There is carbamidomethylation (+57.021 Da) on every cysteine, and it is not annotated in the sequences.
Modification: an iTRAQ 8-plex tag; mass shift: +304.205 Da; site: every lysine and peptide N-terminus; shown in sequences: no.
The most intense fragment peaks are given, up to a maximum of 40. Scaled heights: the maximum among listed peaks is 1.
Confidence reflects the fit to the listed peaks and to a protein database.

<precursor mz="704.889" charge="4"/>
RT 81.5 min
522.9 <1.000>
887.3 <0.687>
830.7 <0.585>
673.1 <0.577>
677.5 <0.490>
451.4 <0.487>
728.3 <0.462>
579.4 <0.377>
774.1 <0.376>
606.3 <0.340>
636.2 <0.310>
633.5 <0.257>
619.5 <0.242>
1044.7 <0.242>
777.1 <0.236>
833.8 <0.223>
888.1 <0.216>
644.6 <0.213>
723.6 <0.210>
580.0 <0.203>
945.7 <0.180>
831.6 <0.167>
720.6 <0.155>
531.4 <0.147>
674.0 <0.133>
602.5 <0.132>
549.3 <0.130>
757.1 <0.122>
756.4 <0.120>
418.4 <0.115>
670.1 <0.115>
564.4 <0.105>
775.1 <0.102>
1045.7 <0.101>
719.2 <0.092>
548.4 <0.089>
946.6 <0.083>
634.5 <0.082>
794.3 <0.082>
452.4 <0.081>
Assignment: ILATGANVILTTGGIDDM(diox)CLK
Chance of being right: 85%
PTMs: dioxidation on M18 | Elemental formula: C107[13C]14H210N30[15N]2O39S2 | Calculated monoisotopic mass: 2815.5285 Da | Explained intensity: 56% | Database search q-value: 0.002 | Observed mass: 2815.527 Da | Residues whose order the peaks leave open: T4-N7, I15-C19
Annotated peaks: 418.4 (b1+) | 451.4 (y1+) | 452.4 (y1+ isotope) | 531.4 (b2+) | 564.4 (y2+) | 602.5 (b3+) | 636.2 (b10++) | 644.6 (y8++) | 673.1 (y9++) | 677.5 (b11-H2O++) | 723.6 (y10++) | 728.3 (b12-H2O++) | 774.1 (y11++) | 794.3 (b14++) | 830.7 (y12++) | 887.3 (y13++) | 945.7 (b7+) | 946.6 (b7+ isotope) | 1044.7 (b8+) | 1045.7 (b8+ isotope)

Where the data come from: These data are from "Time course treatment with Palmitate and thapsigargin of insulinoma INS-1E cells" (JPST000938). The sample was sourced from Rattus rattus. Experimental condition: material: INS-1E insulinoma cells; strain: INS-1E. Digested with trypsin. Run on LTQ Orbitrap Velos, fragmented with CID. Low-resolution MS/MS; allow 0.5 m/z on fragment masses.